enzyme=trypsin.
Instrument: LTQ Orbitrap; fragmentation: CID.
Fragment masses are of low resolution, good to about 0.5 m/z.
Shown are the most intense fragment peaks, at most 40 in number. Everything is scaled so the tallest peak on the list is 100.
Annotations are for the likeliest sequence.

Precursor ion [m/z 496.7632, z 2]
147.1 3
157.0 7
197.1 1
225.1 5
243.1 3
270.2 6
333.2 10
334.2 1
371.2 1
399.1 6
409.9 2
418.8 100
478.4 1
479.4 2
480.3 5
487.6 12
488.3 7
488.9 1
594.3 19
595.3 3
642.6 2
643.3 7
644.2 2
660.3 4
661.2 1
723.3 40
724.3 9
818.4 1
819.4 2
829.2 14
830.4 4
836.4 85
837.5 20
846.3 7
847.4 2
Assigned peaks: 147.1 y1 | 333.2 y2 | 480.3 y3 | 594.3 y4 | 723.3 y5 | 836.4 y6 | 418.8 y6++ | 157.0 b2 | 270.2 b3 | 399.1 b4 | 660.3 b6 | 846.3 b7 | 409.9 y6-H2O++ | 643.3 b6-NH3 | 829.2 b7-NH3 | 487.6 precursor-H2O++ | 595.3 y4 isotope | 644.2 b6-NH3 isotope | 661.2 b6 isotope | 724.3 y5 isotope | 830.4 b7-NH3 isotope | 837.5 y6 isotope | 847.4 b7 isotope
Putative peptide: GVLENFWK
Estimated probability: 99%
Also possible: -
Elemental formula: C48H69N11O12
Calculated mass: 991.5127 Da
Precursor mass error: -0.9 ppm
Bond coverage: 6 of 7
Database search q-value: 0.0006
Neutral mass: 991.512 Da
Stretches of unproven order: G1-V2